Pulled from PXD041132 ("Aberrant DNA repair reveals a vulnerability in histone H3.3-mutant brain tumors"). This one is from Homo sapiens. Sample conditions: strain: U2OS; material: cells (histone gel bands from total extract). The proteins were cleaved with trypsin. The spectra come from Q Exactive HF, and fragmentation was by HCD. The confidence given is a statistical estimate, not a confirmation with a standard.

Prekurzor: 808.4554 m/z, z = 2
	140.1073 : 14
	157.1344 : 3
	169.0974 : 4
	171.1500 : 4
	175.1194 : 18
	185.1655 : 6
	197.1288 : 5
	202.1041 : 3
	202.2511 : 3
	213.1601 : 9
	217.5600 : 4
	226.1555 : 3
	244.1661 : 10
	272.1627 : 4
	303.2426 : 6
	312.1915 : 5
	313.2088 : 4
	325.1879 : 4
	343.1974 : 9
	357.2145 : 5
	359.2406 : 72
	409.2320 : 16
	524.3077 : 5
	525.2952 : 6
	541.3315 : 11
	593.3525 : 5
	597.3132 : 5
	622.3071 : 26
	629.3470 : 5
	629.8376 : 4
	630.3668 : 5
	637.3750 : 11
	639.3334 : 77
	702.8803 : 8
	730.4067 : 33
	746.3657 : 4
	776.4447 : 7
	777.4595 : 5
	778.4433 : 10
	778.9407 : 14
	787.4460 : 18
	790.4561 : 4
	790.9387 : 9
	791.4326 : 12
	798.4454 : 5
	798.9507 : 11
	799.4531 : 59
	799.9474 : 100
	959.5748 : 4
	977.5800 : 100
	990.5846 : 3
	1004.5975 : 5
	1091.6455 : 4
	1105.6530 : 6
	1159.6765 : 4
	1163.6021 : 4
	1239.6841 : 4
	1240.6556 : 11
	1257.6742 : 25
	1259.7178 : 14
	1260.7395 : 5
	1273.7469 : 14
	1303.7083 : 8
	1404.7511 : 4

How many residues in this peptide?
Its length is 13 residues.

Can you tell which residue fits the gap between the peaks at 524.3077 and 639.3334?
gap=115.0257; residue=aspartate (D); residue mass=115.0269

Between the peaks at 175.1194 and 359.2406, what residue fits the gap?
Observed difference: 184.1212. Matching residue: lysine (K) with propionylation. Residue mass: 184.1212.

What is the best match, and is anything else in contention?
- RRPNDPVPIPDK(+56.03)R, probability 90%

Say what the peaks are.
175.1194: y1, 359.2406: y2, 977.5800: y8, 1303.7083: y11, 730.4067: y12^2, 313.2088: b2, 524.3077: b4, 639.3334: b5, 1257.6742: b11, 959.5748: y8-H2O, 622.3071: b5-NH3, 1240.6556: b11-NH3, 799.4531: precursor-H2O^2, 799.9474: precursor-NH3^2, 197.1288: internal PV